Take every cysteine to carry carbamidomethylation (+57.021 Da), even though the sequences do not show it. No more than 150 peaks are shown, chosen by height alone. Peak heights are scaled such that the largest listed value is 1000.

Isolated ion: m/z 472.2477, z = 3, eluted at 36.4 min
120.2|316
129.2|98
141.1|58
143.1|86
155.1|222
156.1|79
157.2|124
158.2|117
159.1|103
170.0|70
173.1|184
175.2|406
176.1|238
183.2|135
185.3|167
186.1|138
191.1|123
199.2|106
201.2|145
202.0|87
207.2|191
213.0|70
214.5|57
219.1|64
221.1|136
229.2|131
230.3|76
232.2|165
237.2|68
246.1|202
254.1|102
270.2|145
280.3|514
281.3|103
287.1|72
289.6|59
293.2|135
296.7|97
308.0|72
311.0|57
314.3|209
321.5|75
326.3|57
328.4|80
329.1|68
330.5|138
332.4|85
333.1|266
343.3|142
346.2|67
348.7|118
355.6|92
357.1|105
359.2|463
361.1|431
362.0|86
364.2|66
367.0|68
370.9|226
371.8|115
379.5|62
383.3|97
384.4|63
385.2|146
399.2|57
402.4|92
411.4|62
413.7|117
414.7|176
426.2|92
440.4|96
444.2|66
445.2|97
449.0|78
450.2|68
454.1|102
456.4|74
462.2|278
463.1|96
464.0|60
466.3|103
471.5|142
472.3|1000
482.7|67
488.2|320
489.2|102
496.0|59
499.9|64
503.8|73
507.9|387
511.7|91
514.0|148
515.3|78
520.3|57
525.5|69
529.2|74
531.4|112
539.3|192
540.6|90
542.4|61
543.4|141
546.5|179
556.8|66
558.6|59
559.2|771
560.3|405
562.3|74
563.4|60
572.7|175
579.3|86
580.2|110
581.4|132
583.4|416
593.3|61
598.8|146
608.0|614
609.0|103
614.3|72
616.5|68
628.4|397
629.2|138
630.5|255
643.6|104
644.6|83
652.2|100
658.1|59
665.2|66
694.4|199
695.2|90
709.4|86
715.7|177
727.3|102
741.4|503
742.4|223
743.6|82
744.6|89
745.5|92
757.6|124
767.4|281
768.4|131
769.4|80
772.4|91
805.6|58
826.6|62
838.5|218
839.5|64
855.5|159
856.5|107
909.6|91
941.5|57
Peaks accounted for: y1+ +R = 175.2; y2+ +A = 246.1; y3+ +L = 359.2; y4+ +E = 488.2; y5+ +A = 559.2; y5++ = 280.3; y6+ +A = 630.5; y9++ +RLD = 507.9; y11++ +AE = 608.0; y5-NH3+ = 542.4; b2+ or b4++ = 201.2; y4+ M+1 = 489.2
Candidates: {"EAAERLDAAELAR": "secure, 99%"}
Elemental formula: C58H99N19O22
Theoretical neutral mass: 1413.7212 Da
Error: +0.0 ppm
Bonds covered: 8 of 12
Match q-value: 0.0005

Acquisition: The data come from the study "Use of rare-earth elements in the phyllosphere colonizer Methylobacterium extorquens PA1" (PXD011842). Organism: Methylorubrum extorquens PA1. Recorded for this sample: strain: PA1; material: bacterial cells; setting: in planta (Arabidopsis thaliana phyllosphere). Proteins were subjected to digestion with trypsin. Instrument: Orbitrap Fusion (fragmentation by HCD). Fragment tolerance: 0.5 m/z.